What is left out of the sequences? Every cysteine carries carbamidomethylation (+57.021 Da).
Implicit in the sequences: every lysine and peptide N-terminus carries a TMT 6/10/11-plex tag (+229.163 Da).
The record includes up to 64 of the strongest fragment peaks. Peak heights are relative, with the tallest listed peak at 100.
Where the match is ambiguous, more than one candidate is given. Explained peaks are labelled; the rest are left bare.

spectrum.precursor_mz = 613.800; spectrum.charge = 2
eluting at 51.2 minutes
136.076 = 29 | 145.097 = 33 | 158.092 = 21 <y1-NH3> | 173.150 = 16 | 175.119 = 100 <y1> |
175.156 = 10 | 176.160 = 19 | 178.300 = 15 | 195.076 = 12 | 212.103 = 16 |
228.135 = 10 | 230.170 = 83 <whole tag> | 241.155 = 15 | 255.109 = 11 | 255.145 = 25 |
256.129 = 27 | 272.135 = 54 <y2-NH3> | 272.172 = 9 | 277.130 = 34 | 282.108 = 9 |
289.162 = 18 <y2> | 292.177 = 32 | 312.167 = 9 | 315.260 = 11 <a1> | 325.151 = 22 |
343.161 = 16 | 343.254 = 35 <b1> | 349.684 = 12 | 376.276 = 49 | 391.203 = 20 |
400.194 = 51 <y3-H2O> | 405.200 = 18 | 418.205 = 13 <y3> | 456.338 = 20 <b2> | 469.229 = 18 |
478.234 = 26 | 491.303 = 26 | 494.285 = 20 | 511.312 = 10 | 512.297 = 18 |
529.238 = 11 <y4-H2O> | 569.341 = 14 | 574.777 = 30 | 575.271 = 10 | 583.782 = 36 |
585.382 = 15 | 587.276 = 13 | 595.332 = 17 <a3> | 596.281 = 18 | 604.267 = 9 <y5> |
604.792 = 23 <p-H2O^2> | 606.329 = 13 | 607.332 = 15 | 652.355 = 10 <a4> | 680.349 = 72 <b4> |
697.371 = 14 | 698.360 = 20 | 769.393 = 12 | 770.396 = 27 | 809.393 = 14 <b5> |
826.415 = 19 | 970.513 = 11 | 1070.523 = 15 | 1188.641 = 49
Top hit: LLEGEENR with a calcium ion in place of two protons (+37.947 Da); the site is not settled, probability 90%

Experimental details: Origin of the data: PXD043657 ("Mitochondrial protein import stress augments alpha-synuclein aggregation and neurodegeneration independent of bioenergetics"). The sample was prepared from Mus musculus. The sample: material: spinal cord, Triton X-100 insoluble fraction; extract: 0.5% Triton X-100 insoluble fraction. The proteins had been digested by trypsin. The instrument was Orbitrap Fusion Lumos.